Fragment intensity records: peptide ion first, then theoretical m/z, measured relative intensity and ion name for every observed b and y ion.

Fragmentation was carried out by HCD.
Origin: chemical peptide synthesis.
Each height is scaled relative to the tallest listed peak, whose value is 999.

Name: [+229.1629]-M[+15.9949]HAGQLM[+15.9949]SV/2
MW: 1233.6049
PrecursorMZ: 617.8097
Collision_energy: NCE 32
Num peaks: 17
118.0863 30 y1
205.1183 180 y2
321.6652 40 b4^2+
352.1537 220 y3
377.2056 50 b1
385.6945 929 b5^2+
442.2365 999 b6^2+
465.2378 80 y4
514.2645 130 b2
515.7542 749 b7^2+
559.2702 190 b8^2+
585.3016 150 b3
642.3231 100 b4
770.3817 280 b5
858.4138 20 y8
883.4658 210 b6
1030.5011 20 b7

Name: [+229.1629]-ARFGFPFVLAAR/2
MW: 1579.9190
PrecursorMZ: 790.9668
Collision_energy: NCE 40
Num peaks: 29
175.1190 999 y1
246.1561 110 y2
301.2073 140 b1
317.1932 110 y3
387.2371 20 y7^2+
430.2773 90 y4
453.2634 350 b6^2+
457.3084 130 b2
526.7976 749 b7^2+
529.3456 50 y5
576.3318 709 b8^2+
604.3768 20 b3
632.8738 430 b9^2+
640.8668 40 y11^2+
661.3983 70 b4
668.3924 200 b10^2+
676.4141 50 y6
703.9109 80 b11^2+
773.4669 270 y7
808.4667 130 b5
905.5195 30 b6
920.5353 60 y8
977.5567 200 y9
1052.5879 290 b7
1124.6251 440 y10
1151.6564 200 b8
1264.7404 110 b9
1335.7775 90 b10
1406.8146 300 b11

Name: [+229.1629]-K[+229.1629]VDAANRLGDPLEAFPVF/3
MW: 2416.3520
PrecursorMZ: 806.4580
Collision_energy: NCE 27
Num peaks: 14
166.0863 40 y1
265.1547 50 y2
362.2074 659 y3
401.2654 80 b3^2+
509.2758 100 y4
607.3745 10 b7^2+
663.9165 10 b8^2+
749.9407 490 b10^2+
801.5234 30 b3
855.0092 40 b12^2+
919.5305 150 b13^2+
955.0490 440 b14^2+
1028.5833 999 b15^2+
1126.6438 30 b17^2+